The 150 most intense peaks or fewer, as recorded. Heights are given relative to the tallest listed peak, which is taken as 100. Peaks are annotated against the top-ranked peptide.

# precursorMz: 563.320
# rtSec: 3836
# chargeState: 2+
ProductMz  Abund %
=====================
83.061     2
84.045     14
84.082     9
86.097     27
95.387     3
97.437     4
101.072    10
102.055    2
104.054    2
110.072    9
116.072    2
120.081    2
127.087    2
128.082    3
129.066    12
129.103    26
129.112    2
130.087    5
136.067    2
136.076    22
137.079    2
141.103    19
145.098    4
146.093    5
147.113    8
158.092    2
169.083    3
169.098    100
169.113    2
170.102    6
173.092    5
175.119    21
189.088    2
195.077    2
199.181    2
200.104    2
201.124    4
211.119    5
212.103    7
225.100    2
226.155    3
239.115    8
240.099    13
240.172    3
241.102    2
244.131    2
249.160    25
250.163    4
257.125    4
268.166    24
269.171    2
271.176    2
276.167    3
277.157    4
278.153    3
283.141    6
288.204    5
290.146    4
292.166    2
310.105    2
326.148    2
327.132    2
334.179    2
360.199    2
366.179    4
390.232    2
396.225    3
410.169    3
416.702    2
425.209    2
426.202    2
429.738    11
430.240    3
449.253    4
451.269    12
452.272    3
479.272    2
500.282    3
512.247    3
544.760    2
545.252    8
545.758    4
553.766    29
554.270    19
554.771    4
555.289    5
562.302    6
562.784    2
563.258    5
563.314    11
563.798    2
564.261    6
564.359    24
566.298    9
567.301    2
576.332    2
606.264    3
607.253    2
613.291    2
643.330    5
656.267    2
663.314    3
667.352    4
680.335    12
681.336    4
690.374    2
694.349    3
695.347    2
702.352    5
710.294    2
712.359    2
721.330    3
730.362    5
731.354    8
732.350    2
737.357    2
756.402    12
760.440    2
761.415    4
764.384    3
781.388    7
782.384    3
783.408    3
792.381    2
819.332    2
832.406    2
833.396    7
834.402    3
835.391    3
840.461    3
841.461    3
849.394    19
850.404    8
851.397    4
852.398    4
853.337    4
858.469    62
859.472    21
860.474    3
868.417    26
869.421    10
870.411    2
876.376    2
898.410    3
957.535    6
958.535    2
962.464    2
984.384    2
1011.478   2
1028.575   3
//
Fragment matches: 84.045 (imm(Q-NH3)) | 84.082 (imm(K-NH3)) | 101.072 (imm(Q)) | 129.103 (y1-H2O) | 130.087 (y1-NH3) | 141.103 (a2) | 147.113 (y1) | 169.098 (b2) | 170.102 (b2 isotope) | 240.172 (a3) | 268.166 (b3) | 269.171 (b3 isotope) | 283.141 (internal PAN) | 429.738 (y8++) | 430.240 (y8++ isotope) | 479.272 (y9++) | 512.247 (internal PANTQ) | 563.314 (p++) | 576.332 (y5) | 613.291 (internal PANTQT) | 690.374 (y6) | 761.415 (y7) | 840.461 (y8-H2O) | 841.461 (y8-H2O isotope) | 858.469 (y8) | 859.472 (y8 isotope) | 860.474 (y8 2nd isotope) | 957.535 (y9) | 958.535 (y9 isotope) | 1028.575 (y10)
Suggested sequence: PAVPANTQTVK
Chance of being right: 0.99
Elemental formula: C49H84N14O16; Theoretical neutral mass: 1124.6190 Da; Matched intensity: 37%; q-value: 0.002; Organism: Mus musculus; Neutral mass: 1124.625 Da; Residues whose order the peaks leave open: T7-V10

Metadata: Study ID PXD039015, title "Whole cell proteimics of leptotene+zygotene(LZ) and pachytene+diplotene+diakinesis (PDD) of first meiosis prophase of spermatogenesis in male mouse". The sample under study is from Mus musculus. Digest: trypsin. Which instrument and fragmentation? Q Exactive Plus and HCD.